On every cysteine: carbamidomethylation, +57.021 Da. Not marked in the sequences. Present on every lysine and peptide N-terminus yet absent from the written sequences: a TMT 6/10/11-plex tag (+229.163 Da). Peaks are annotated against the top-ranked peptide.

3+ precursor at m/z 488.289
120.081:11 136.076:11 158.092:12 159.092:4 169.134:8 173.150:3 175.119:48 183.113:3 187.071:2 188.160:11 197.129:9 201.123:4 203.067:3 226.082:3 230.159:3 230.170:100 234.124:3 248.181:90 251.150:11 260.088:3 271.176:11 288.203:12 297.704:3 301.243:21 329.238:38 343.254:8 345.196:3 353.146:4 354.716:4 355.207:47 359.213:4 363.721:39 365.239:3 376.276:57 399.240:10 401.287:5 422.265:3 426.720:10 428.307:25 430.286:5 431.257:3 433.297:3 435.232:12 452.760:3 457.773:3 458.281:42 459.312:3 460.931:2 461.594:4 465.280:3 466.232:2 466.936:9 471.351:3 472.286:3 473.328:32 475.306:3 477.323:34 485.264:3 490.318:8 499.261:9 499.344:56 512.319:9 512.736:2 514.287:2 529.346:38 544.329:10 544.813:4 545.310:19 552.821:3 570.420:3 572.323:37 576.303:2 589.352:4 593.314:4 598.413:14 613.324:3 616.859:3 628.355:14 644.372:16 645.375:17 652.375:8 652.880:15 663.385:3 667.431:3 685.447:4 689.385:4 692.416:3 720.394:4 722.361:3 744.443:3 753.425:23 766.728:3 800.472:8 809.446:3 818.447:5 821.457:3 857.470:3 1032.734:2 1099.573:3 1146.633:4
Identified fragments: 376.276 y1 +K | 477.323 y2 +T | 663.385 y4 +GE | 329.238 b1 +V | 428.307 b2 +V | 499.344 b3 +A | 598.413 b4 +V | 685.447 b5 +S | 800.472 b6 +D | 459.312 y2-H2O | 230.159 y2-H2O²⁺ | 645.375 y4-H2O | 667.431 b5-H2O | 301.243 a1 | 471.351 a3 | 570.420 a4 | 260.088 int. SDG | 230.170 cleaved tag
Likeliest peptide: VVAVSDGETK (99%)
Formula: C58[13C]8H113N13[15N]2O21
Calculated monoisotopic mass: 1461.8445 Da
Bond coverage: 8 of 9
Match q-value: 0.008
Protein: 5'-3' exoribonuclease 1 (XRN1, Q8IZH2)
Organism: Homo sapiens

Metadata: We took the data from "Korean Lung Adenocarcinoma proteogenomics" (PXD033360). Origin (species): Homo sapiens. The sample: material: lung tissue; clinical group: never-smoker lung adenocarcinoma without EGFR or ALK alteration; extract: tryptic peptides, high-pH reversed-phase fraction, global proteome; fraction: 10. The enzyme used for digestion was trypsin. The instrument was Q Exactive, and the fragmentation method was HCD.